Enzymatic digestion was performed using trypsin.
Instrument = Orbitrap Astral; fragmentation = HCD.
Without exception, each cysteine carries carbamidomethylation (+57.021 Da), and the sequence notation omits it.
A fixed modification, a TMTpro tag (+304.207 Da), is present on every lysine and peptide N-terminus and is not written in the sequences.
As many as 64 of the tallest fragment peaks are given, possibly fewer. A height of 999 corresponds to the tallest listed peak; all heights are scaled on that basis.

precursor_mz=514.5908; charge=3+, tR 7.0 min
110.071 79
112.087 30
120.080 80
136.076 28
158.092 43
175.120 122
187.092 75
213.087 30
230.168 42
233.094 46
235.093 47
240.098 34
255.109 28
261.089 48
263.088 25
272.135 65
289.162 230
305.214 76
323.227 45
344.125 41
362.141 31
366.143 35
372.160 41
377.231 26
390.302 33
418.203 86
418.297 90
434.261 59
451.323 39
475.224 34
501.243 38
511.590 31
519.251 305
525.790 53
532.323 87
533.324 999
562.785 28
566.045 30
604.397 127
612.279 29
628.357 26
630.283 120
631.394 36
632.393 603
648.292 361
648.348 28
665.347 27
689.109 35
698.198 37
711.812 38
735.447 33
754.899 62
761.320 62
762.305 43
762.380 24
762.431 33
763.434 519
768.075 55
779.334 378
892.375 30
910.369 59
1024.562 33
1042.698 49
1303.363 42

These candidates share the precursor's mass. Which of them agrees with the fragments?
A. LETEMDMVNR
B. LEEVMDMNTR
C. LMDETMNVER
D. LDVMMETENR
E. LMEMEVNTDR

D

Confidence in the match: almost certain
Fragment annotation: 533.324 (b2), 632.393 (b3), 763.434 (b4), 779.334 (y6), 648.292 (y5), 519.251 (y4), 289.162 (y2), 604.397 (a3), 175.120 (y1), 630.283 (y5-H2O), 418.297 (b1), 418.203 (y3), 305.214 (intact tag), 272.135 (y2-NH3), 761.320 (y6-H2O), 910.369 (y7), 261.089 (internal ME), 235.093 (internal MM-CO), 233.094 (internal ME-CO), 762.305 (y6-NH3), 158.092 (y1-NH3), 501.243 (y4-H2O), 390.302 (a1), 112.087 (R-NH3 immonium), 263.088 (internal MM)